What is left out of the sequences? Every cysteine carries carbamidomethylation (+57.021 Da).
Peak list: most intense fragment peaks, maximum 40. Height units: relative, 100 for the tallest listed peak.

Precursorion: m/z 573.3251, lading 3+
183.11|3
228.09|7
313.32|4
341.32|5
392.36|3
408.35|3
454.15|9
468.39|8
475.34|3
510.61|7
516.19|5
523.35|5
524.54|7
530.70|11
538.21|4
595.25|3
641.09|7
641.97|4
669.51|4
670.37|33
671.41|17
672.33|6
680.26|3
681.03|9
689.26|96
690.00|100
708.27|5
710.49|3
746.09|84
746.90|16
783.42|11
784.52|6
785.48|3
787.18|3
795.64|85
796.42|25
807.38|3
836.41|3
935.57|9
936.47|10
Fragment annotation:
408.35	y4
523.35	y5
670.37	y6
783.42	y7
392.36	y7^2
641.09	y11^2
689.26	y12^2
746.09	y13^2
795.64	y14^2
530.70	y14^3
228.09	b3
341.32	b4
836.41	b8
935.57	b9
468.39	b9^2
454.15	y12-H2O^3
671.41	y6+i
Assignment: GAVLPHFNVLFDGLSK[Label:2H(4)] [0.99]
PTMs: a SILAC label on K16 | Chemical formula: C81H120[2H]4N20O21 | Calculated monoisotopic mass: 1716.9501 Da | Precursor error: +2.0 ppm | Matched intensity: 63% | Bonds covered: 9 of 15 | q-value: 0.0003 | Protein: Protein VAC14 homolog (VAC14, Q08AM6) | Location: 126-141 | Organism: Homo sapiens | Measured neutral mass: 1716.953 Da | Order not shown by the fragments: G1-A2, H6-N8, G13-K16

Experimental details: Species: Homo sapiens. The study identifies interaction partners of the retromer-associated sorting nexin SNX3 in human cells to understand how SNX3-retromer sorts the Wnt chaperone Wntless. GFP, GFP-SNX3 and GFP-SNX12 expressing RPE-1 cells were SILAC-labelled, immunoisolated with GFP traps, pooled and analysed together in one multiplexed LC-MS/MS dataset. The digesting enzyme was trypsin. Note that the data were acquired on LTQ Orbitrap Velos with CID fragmentation. Fragment masses are of low resolution, good to about 0.5 m/z.